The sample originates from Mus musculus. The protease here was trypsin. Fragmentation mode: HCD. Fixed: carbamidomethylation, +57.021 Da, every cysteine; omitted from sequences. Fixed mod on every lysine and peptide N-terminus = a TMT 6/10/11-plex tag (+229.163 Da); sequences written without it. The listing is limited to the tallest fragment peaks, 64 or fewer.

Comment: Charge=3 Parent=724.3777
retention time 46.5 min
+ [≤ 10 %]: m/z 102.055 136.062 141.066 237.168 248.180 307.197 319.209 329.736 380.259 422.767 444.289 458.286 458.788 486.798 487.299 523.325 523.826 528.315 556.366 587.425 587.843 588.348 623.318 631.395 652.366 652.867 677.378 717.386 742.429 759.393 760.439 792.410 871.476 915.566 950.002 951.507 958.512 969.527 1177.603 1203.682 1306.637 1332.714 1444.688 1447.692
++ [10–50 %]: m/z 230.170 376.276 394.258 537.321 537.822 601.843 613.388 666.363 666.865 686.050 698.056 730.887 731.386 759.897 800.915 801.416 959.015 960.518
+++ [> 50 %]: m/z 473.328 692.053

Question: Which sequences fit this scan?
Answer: KAEGAGTEEEGT[Phospho]PK
Reliability: 99%

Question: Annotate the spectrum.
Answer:
- 473.328: y(2)
- 230.170: tag ion
- 666.865: b(9)^2 isotope
- 601.843: b(8)^2
- 666.363: b(9)^2
- 731.386: b(10)^2 isotope
- 376.276: y(1)
- 537.822: b(7)^2 isotope
- 730.887: b(10)^2
- 613.388: y(4)-H3PO4
- 537.321: b(7)^2
- 800.915: b(12)-H3PO4^2
- 394.258: b(3)^2
- 422.767: b(4)^2
- 307.197: y(4)-H3PO4^2
- 487.299: b(6)^2 isotope
- 556.366: y(3)-H3PO4
- 587.425: b(1)
- 486.798: b(6)^2
- 528.315: b(7)-H2O^2
- 458.788: b(5)^2 isotope
- 458.286: b(5)^2
- 871.476: y(6)-H3PO4
- 329.736: b(2)^2
- 759.393: b(11)^2
- 742.429: y(5)-H3PO4
- 102.055: immonium E
- 237.168: y(2)^2
- 915.566: b(5)